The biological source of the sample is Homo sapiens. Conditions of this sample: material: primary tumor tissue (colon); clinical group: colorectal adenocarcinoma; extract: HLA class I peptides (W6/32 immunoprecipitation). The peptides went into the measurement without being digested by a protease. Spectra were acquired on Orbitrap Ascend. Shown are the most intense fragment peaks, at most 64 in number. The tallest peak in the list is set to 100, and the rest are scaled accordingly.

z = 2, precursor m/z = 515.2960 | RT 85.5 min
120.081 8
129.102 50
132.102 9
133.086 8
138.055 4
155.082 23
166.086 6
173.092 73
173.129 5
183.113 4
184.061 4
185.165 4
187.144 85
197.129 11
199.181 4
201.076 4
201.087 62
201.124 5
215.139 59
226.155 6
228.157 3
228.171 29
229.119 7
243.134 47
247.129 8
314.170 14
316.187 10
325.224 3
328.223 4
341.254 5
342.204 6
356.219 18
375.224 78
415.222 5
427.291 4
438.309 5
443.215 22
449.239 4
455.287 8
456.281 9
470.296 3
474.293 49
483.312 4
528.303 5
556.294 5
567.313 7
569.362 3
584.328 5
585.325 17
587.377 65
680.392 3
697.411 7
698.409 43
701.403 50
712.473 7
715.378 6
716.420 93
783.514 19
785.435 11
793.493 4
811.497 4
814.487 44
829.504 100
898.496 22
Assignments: 132.102 (y1); 247.129 (y2); 375.224 (y3); 474.293 (y4); 587.377 (y5); 716.420 (y6); 829.504 (y7); 201.087 (b2); 314.170 (b3); 443.215 (b4); 556.294 (b5); 898.496 (b8); 229.119 (y2-H2O); 456.281 (y4-H2O); 569.362 (y5-H2O); 698.409 (y6-H2O); 811.497 (y7-H2O); 173.092 (a2); 415.222 (a4); 528.303 (a5); 215.139 (int(EI-CO)); 228.171 (int(VK)); 243.134 (int(EI)); 341.254 (int(IVK)); 342.204 (int(EIV)); 356.219 (int(IEI)); 455.287 (int(IEIV)); 470.296 (int(EIVK))
Possible identities:
1) AEIEIVKDL: 99%
PTMs: none | Formula: C46H80N10O16 | Error: +2.0 ppm | Intensity explained: 66% | Cleavages seen: 7 of 8 | Precursor neutral mass: 1028.577 Da | Residues the ladder does not order: A1-E2